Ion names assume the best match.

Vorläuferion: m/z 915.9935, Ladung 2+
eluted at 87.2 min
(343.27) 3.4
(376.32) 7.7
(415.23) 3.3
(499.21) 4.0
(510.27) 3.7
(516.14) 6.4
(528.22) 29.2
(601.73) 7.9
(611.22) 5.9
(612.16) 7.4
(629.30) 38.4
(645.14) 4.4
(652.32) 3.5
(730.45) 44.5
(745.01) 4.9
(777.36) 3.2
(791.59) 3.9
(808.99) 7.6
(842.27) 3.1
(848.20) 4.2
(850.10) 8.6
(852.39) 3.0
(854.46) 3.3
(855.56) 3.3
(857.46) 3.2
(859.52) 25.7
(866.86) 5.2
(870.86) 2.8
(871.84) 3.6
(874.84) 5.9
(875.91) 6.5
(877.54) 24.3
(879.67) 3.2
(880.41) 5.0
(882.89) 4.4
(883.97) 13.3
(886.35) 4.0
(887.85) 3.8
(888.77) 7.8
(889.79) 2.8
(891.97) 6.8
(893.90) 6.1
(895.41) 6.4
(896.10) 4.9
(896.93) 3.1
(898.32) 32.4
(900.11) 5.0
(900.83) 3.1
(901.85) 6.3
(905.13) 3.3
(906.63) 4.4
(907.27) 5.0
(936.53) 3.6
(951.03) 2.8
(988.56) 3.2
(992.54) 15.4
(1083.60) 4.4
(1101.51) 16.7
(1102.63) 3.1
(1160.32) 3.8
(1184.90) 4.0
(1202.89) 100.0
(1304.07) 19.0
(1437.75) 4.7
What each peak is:
376.32  y1
730.45  y4
877.54  y5
992.54  y6
1202.89  y8
745.01  y11 2+
808.99  y13 2+
343.27  b4
528.22  b6
629.30  b7
1101.51  b11
510.27  b6-H2O
611.22  b7-H2O
936.53  b10-H2O
1083.60  b11-H2O
1437.75  b14-H2O
859.52  y5-H2O or y14 2+
1102.63  b11 M+1
Candidates, best first:
1. [+42.0106]-ATGANATPLDFPSK[+42.0106]K[+229.1629] - secure
PTMs: acetylation on the N-terminus, acetylation on K14 and a TMT 6/10/11-plex tag on K15
Molecular formula: C79[13C]4H132N19[15N]O26
Cleavages seen: 8 of 14
Precursor neutral mass: 1829.972 Da

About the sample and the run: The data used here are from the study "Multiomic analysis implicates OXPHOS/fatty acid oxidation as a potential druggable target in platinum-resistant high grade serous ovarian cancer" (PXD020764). The sample was sourced from Homo sapiens. Experimental condition: material: cells; health: high grade serous ovarian cancer; extract: acetyl-lysine peptide enrichment (acetylome); multiplexed conditions: cell line pairs (platinum-sensitive and resistant), carboplatin 8 h, 24 h or vehicle, plus bridge channel. Proteolysis: trypsin. The fragmentation method was CID, and the measurements were made on Orbitrap Fusion. Expect fragment mass errors of up to 0.5 m/z.